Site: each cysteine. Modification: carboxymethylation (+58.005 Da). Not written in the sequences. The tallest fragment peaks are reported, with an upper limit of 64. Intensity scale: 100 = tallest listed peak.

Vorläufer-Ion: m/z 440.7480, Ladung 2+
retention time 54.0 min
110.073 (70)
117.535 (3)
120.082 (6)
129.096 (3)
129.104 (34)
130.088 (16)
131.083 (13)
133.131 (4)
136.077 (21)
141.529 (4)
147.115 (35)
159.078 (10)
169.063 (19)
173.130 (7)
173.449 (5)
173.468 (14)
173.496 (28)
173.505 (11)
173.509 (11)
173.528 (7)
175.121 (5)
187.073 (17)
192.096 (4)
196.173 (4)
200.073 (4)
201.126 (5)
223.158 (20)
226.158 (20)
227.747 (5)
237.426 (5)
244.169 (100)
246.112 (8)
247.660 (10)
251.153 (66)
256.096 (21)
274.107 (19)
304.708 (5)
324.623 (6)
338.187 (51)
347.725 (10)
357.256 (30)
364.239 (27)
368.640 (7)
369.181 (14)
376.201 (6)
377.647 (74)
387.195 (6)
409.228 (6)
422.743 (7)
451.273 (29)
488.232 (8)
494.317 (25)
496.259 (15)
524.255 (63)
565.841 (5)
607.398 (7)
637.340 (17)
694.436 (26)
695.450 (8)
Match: [+27.9949]-SASLHLPK
Confidence: favoured, 80%
Lower-ranked matches: S[+27.9949]ASLHLPK (outside chance, 10%)
Precursor neutral mass: 879.481 Da
Fragment assignments, taking the likeliest candidate: 110.073 (H immonium) | 129.104 (y1-H2O+) | 130.088 (y1-NH3+) | 147.115 (y1+) | 159.078 (a2+) | 169.063 (b2-H2O+) | 173.130 (SL-CO internal) | 187.073 (b2+) | 201.126 (SL internal) | 223.158 (LH-CO internal) | 226.158 (y2-H2O+) | 244.169 (y2+) | 246.112 (a3+) | 247.660 (y4++) | 251.153 (LH internal) | 256.096 (b3-H2O+) | 274.107 (b3+) | 338.187 (SLH internal) | 347.725 (y6++) | 357.256 (y3+) | 364.239 (LHL internal) | 369.181 (b4-H2O+) | 387.195 (b4+) | 409.228 (ASLH internal) | 451.273 (SLHL internal) | 494.317 (y4+) | 496.259 (a5+) | 524.255 (b5+) | 607.398 (y5+) | 637.340 (b6+) | 694.436 (y6+)

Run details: Peptides were produced with trypsin as the protease. The instrument in this experiment was Orbitrap Fusion.